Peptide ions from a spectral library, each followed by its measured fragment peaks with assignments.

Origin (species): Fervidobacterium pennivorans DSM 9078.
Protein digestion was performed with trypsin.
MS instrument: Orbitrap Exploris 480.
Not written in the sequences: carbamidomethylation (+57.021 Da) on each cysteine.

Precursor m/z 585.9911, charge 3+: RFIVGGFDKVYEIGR
120.081(831) [F immonium]
129.103(1000)
130.087(162)
136.076(324) [Y immonium]
147.113(281)
159.092(155)
175.119(269) [y1]
217.098(113)
219.150(193)
226.119(147)
226.559(80)
233.129(85)
235.144(94)
244.130(93) [internal-DK]
261.124(99)
316.166(106)
333.193(212)
345.226(116) [y3]
378.691(86)
387.203(110)
418.685(109)
424.186(108)
468.269(150)
472.327(164)
474.269(126) [y4]
496.257(144)
551.316(77) [b10-H2O++]
560.320(94) [b10++]
583.295(171)
630.375(134) [b6]
637.332(625) [y5]
714.333(123)
736.400(335) [y6]
749.449(128) [a7]
756.374(366)
777.445(132) [b7]
785.372(93)
872.407(212)
892.470(405) [b8]
1020.560(108) [b9]
How sure: 0.99

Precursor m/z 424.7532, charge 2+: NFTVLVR
120.081(940) [F immonium]
129.102(137)
130.065(215)
136.076(110)
149.092(44)
155.118(60)
158.094(43) [y1-NH3]
167.038(42)
173.128(53) [internal-TV-CO]
174.574(51)
175.087(121)
175.118(310) [y1]
201.123(124) [internal-TV]
217.097(235)
226.535(449)
226.567(711)
229.119(53)
233.165(76)
234.123(899) [a2]
245.093(63) [b2-NH3]
246.133(76)
257.162(87) [y2-NH3]
262.119(199) [b2]
271.145(74)
274.187(138) [y2]
288.202(225)
303.155(61)
313.153(85)
343.249(42)
372.722(70)
387.271(146) [y3]
403.229(102)
407.728(91)
474.302(898)
569.377(51) [y5-H2O]
587.274(70)
587.387(1000) [y5]
734.464(75) [y6]
744.438(195)
How sure: 0.98

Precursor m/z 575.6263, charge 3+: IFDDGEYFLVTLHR
120.081(1000) [F immonium]
129.102(444)
130.086(239)
136.075(232) [Y immonium]
147.113(422)
175.119(340) [y1]
185.165(682) [internal-LV-CO]
203.102(192)
213.160(170) [internal-LV]
215.139(121) [internal-TL]
226.534(163)
226.567(256)
231.097(330)
233.164(374) [a2]
259.140(142)
260.197(139)
261.159(107) [b2]
302.098(103) [internal-DGE]
312.180(116) [y2]
316.150(102)
347.229(125)
425.260(95) [y3]
452.289(111)
526.309(347) [y4]
558.306(107)
625.378(402) [y5]
738.462(322) [y6]
754.923(110)
755.422(329)
808.478(161)
885.529(357) [y7]
903.566(106)
1018.589(109)
1019.563(98)
1048.591(173) [y8]
1165.650(151)
1222.644(95)
1249.649(95)
1250.647(125)
1279.760(104)
How sure: 0.99

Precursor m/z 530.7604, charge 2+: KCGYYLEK
120.081(300)
129.102(1000) [y1-H2O]
130.066(76)
130.086(363) [y1-NH3]
136.076(172) [Y immonium]
147.113(536) [y1]
157.133(153)
173.128(78)
175.119(103)
180.102(177)
185.129(98)
191.118(80)
201.123(80)
215.139(62)
218.150(64)
226.561(76)
257.092(115)
258.145(164) [y2-H2O]
276.155(118) [y2]
315.203(185)
381.122(172) [internal-CGY]
384.155(64) [internal-GYY]
389.240(75) [y3]
400.190(63)
478.268(109)
486.269(59)
552.305(65) [y4]
583.299(85)
714.393(72)
746.362(92)
747.289(66)
772.387(151) [y6]
785.366(59) [b6]
787.468(133)
801.410(127)
876.340(89)
914.426(59)
932.418(253) [y7]
947.374(71)
948.396(60)
How sure: 0.99